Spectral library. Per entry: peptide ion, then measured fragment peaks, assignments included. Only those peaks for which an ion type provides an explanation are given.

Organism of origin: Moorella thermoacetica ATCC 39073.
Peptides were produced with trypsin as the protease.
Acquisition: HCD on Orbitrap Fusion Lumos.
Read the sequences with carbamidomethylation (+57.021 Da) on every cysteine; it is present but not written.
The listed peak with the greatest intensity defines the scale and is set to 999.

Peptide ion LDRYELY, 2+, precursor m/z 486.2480
136.08 (999) = Y immonium
182.08 (310) = y1
201.12 (186) = a2
229.12 (147) = b2
385.22 (85) = b3
548.29 (56) = b4
649.33 (169) = a5
677.33 (734) = b5
762.42 (156) = a6
790.41 (253) = b6
858.40 (76) = y6
Confidence: confident, 99%

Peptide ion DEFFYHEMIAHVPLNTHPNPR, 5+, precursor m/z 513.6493
110.07 (582) = H immonium
120.08 (540) = F immonium
136.08 (217) = Y immonium
175.12 (165) = y1
217.08 (674) = a2
242.14 (148) = y4(2+)
245.08 (240) = b2
272.17 (128) = y2
325.19 (163) = int(PLN)
349.19 (160) = y9(3+)
418.21 (200) = y7(2+)
474.76 (128) = y8(2+)
483.27 (999) = y4
489.27 (89) = y13(3+)
523.28 (977) = y9(2+)
563.29 (91) = int(PLNTH)
572.82 (154) = y10(2+)
620.33 (193) = y5
721.38 (137) = y6
835.42 (241) = y7
1045.56 (342) = y9
Confidence: confident, 99%

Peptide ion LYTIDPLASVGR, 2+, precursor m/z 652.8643
136.08 (284) = Y immonium
175.12 (58) = y1
183.15 (19) = int(PL-28)
185.09 (13) = int(DP-28)
187.14 (101) = int(TI-28)
197.13 (27) = int(TI-18)
201.12 (23) = int(ID-28)
211.14 (16) = int(PL)
213.09 (15) = int(DP)
215.14 (52) = int(TI)
229.12 (22) = int(ID)
232.14 (14) = y2
237.12 (20) = int(YT-28)
247.11 (17) = int(YT-18)
249.16 (318) = a2
265.12 (41) = int(YT)
277.15 (177) = b2
282.18 (14) = int(PLA)
330.17 (56) = int(TID)
331.21 (12) = y3
350.21 (51) = y7(2+)
360.19 (131) = b3-18
378.20 (107) = b3
418.24 (47) = y4
473.28 (23) = b4-18
489.28 (54) = y5
493.23 (13) = int(YTID)
587.32 (31) = y11-18(2+)
602.36 (30) = y6
681.41 (17) = y7-18
682.39 (19) = y7-17
699.42 (999) = y7
814.44 (354) = y8
927.53 (161) = y9
1028.57 (364) = y10
Confidence: confident, 99%

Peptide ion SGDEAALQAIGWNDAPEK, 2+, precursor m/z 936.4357
145.06 (64) = b2
147.11 (104) = y1
159.09 (76) = W immonium
242.15 (76) = int(AIG)
258.15 (109) = y2-18
260.09 (334) = b3
272.12 (92) = int(EAA)
276.16 (76) = y2
298.10 (69) = int(DEA-18)
313.19 (145) = int(ALQ)
316.11 (391) = int(DEA)
355.20 (90) = y3-18
371.12 (136) = b4-18
373.21 (999) = y3
384.23 (86) = int(AALQ)
387.15 (69) = int(DEAA)
389.13 (105) = b4
442.16 (245) = b5-18
444.25 (403) = y4
460.17 (187) = b5
473.18 (89) = int(GWND)
503.21 (54) = a6
513.19 (315) = b6-18
531.21 (353) = b6
559.27 (138) = y5
626.28 (130) = b7-18
644.29 (130) = b7
656.30 (62) = y6-17
673.32 (259) = y6
772.34 (62) = b8
843.38 (141) = b9
859.40 (169) = y7
916.42 (689) = y8
1011.49 (545) = y9-18
1029.50 (340) = y9
1100.54 (440) = y10
1210.58 (76) = y11-18
1211.57 (245) = y11-17
1228.59 (196) = y11
1324.64 (84) = y12-17
1341.68 (213) = y12
1412.72 (128) = y13
Confidence: fairly confident, 90%

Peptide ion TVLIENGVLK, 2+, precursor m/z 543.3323
129.10 (107) = y1-18
130.09 (36) = y1-17
147.11 (93) = y1
173.13 (999) = a2
201.12 (429) = b2
260.20 (140) = y2
270.18 (101) = int(GVL)
314.21 (97) = b3
384.22 (40) = int(NGVL)
416.29 (50) = y4
530.33 (106) = y5
641.36 (47) = y6-18
659.37 (391) = y6
772.46 (383) = y7
885.54 (873) = y8
Confidence: confident, 99%

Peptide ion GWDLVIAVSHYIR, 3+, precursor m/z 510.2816
110.07 (102) = H immonium
136.08 (65) = Y immonium
143.12 (54) = int(AV-28)
157.13 (60) = int(IA-28)
159.09 (72) = W immonium
171.11 (36) = int(AV)
175.12 (154) = y1
185.13 (83) = int(IA)
185.17 (256) = int(LV-28)
201.12 (371) = int(DL-28)
213.16 (185) = int(LV)
216.11 (701) = a2
225.10 (24) = int(SH)
226.10 (34) = b2-18
229.12 (516) = int(DL)
244.11 (596) = b2
284.20 (86) = int(VIA)
288.20 (58) = y2
294.67 (62) = y4(2+)
302.11 (43) = int(WD)
326.24 (28) = int(LVI)
328.19 (376) = int(DLV)
338.18 (102) = y5(2+)
359.14 (295) = b3
387.72 (91) = y6(2+)
423.24 (242) = y7(2+)
441.27 (69) = int(DLVI)
451.27 (108) = y3
472.22 (30) = b4
479.78 (330) = y8(2+)
529.31 (162) = y9(2+)
585.85 (48) = y10(2+)
586.36 (48) = y10(2+)+i
588.33 (161) = y4
643.37 (96) = y11(2+)
643.87 (98) = y11(2+)+i
658.33 (29) = y5-17
675.36 (614) = y5
774.43 (474) = y6
827.45 (24) = y7-18
828.44 (25) = y7-17
845.46 (999) = y7
941.51 (25) = b9
958.55 (620) = y8
1057.62 (97) = y9
Confidence: confident, 99%